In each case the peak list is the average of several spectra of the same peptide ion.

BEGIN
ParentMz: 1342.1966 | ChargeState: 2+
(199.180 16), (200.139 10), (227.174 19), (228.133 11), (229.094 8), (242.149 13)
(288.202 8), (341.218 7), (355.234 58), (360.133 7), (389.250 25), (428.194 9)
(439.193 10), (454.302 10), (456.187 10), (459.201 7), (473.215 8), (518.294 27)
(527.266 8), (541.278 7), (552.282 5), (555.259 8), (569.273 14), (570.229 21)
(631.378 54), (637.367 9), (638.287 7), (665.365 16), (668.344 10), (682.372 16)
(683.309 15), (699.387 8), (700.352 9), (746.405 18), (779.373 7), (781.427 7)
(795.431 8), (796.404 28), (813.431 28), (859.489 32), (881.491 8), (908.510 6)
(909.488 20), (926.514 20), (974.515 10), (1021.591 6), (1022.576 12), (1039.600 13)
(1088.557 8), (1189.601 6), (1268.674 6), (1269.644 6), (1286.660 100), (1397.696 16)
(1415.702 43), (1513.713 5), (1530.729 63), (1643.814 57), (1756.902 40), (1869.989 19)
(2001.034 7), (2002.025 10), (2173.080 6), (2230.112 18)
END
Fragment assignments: 288.20 y2 +LR | 389.25 y3 +T | 518.29 y4 +E | 631.38 y5 +I | 746.41 y6 +D | 859.49 y7 +L | 974.52 y8 +D | 1088.56 y9 +N | 1189.60 y10 +T | 1286.66 y11 +P | 1415.70 y12 +E | 1530.73 y13 +D | 1643.81 y14 +L | 1756.90 y15 +L | 1869.99 y16 +L | 2001.03 y17 +M | 2173.08 y19 +GN(deam) | 2230.11 y20 +G | 227.17 b2 +LL | 355.23 b3 +Q | 454.30 b4 +V | 1269.64 y11-NH3 | 1513.71 y13-NH3 | 665.37 b7-H2O | 796.40 b8-H2O | 909.49 b9-H2O | 1022.58 b10-H2O | 199.18 a2 | 200.14 int. QV-CO | 228.13 int. QV | 242.15 int. LQ | 341.22 int. LQV | 2002.03 y17 13C
Call: LLQVGGN(deam)MLLLDEPTNDLDIETLR
How sure: very strong, 99%
Other contenders: none in contention
Modifications: deamidation on N7
Chemical formula: C116H195N29O41S
Calculated mass: 2682.3786 Da
Share of listed intensity explained: 71%
Protein match: Energy-dependent translational throttle protein EttA (ettA, P0A9W3)

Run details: Sample species: Escherichia coli. The data were collected using HCD fragmentation.